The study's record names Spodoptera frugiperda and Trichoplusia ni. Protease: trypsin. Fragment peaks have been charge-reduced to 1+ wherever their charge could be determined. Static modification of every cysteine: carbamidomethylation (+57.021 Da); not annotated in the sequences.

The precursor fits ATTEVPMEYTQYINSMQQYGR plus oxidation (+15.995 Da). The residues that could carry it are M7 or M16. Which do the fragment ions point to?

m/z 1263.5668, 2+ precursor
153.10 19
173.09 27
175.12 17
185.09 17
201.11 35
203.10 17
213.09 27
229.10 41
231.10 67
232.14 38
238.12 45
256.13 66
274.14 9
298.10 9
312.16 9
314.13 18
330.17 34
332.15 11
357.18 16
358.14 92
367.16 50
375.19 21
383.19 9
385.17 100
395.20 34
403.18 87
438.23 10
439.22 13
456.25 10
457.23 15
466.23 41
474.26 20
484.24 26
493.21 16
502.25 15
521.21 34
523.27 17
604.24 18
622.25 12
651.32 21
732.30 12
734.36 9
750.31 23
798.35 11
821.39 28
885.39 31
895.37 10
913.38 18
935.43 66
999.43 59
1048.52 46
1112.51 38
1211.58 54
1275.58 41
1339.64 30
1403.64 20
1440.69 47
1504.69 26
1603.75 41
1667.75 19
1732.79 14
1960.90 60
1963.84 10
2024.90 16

The site is M16, that is, ATTEVPMEYTQYINSM[+15.9949]QQYGR. Putting the modification on M16 matches y(8) at 999.43, y(9) at 1112.51 and y(10) at 1275.58; putting it on M7 does not.

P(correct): 99%
Identified fragments: 175.12 y(1) | 232.14 y(2) | 395.20 y(3) | 523.27 y(4) | 651.32 y(5) | 798.35 y(6) | 885.39 y(7) | 999.43 y(8) | 1112.51 y(9) | 1275.58 y(10) | 1403.64 y(11) | 1504.69 y(12) | 1667.75 y(13) | 173.09 b(2) | 274.14 b(3) | 403.18 b(4) | 502.25 b(5) | 734.36 y(6)-CH4SO | 821.39 y(7)-CH4SO | 935.43 y(8)-CH4SO | 1048.52 y(9)-CH4SO | 1211.58 y(10)-CH4SO | 1339.64 y(11)-CH4SO | 1440.69 y(12)-CH4SO | 1603.75 y(13)-CH4SO | 1732.79 y(14)-CH4SO | 1960.90 y(16)-CH4SO | 256.13 b(3)-H2O | 385.17 b(4)-H2O | 484.24 b(5)-H2O | 375.19 a(4) | 474.26 a(5) | 312.16 internal-TEV-H2O | 314.13 internal-TTE-H2O | 330.17 internal-TEV | 332.15 internal-TTE | 358.14 internal-PME | 521.21 internal-PMEY | 622.25 internal-PMEYT | 750.31 internal-PMEYTQ